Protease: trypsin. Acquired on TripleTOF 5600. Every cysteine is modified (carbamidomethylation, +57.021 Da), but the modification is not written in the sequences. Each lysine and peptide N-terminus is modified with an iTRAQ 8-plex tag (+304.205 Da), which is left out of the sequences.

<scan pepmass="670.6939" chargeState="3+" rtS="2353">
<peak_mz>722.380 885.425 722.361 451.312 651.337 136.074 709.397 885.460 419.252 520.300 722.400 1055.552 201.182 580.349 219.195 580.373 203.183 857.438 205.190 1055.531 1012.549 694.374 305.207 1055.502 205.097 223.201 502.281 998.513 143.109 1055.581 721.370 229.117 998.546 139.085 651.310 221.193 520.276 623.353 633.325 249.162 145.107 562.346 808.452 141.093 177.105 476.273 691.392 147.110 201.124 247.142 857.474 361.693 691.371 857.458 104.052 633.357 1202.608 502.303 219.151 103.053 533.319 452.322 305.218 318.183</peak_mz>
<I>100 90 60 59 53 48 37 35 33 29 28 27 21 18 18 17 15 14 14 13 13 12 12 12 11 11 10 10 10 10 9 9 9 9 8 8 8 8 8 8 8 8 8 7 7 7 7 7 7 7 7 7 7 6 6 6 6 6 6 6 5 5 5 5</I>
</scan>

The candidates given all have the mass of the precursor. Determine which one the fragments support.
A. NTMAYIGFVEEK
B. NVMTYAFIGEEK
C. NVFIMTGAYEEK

A, that is, NTMAYIGFVEEK. Looking at matched b and y ions, we get 10 for A, 3 for B and 3 for C.

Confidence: secure, 99%
Matched peaks: y1 = 451.312 | y2 = 580.349 | y3 = 709.397 | y4 = 808.452 | y6 = 1012.549 | b1 = 419.252 | b2 = 520.300 | b3 = 651.337 | b4 = 722.380 | b5 = 885.425 | b6 = 998.513 | b7 = 1055.552 | b8 = 1202.608 | y2-H2O = 562.346 | y3-H2O = 691.392 | b2-H2O = 502.281 | b3-H2O = 633.325 | a3 = 623.353 | a5 = 857.438 | int. GF = 205.097 | int. VE = 229.117 | int. FV = 247.142 | Imm-M = 104.052 | Imm-Y = 136.074 | whole tag = 305.207